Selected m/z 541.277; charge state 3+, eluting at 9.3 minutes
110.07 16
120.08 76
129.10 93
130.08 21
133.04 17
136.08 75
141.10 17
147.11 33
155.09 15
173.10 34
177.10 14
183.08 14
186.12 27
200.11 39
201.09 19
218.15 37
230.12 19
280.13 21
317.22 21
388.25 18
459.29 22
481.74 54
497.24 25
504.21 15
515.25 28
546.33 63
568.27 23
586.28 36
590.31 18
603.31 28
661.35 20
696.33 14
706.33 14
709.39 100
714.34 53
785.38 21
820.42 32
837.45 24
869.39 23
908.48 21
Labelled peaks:
y1 +K 147.11
y2 +A 218.15
y3 +V 317.22
y4 +A 388.25
y5 +A 459.29
y6 +S 546.33
y7 +Y 709.39
y8 +Q 837.45
y9 +A 908.48
b4 515.25
b5 +A 586.28
b6 +Q 714.34
b7 +A 785.38
y8-NH3 820.42
b4-H2O 497.24
b5-H2O 568.27
b6-H2O 696.33
Imm-Y 136.08
Call: [+57.0215]-EKAEAQAQYSAAVAK
Estimated probability: 40%
Runners-up: EK[+57.0215]AEAQAQYSAAVAK (20%); E[+57.0215]KAEAQAQYSAAVAK (5%); anything else (35%)
The peaks do not settle the modification site.
Measured neutral mass: 1620.809 Da

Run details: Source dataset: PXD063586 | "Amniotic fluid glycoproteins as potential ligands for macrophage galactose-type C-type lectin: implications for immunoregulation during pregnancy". Taxonomy: Homo sapiens. The study tests whether human amniotic fluid glycoproteins bind the macrophage galactose-type C-type lectin (MGL, CLEC10A), a possible immunoregulatory route during pregnancy. Amniotic fluid proteins were isolated by MGL pull-down and by the GalNAc-binding lectins WFL and VVL, and identified by LC-MS/MS. MGL-isolated proteins were also separated by gel into fractions. Conditions of this sample: material: amniotic fluid. Cleaved with trypsin. For these measurements the instrument was Orbitrap Exploris 480.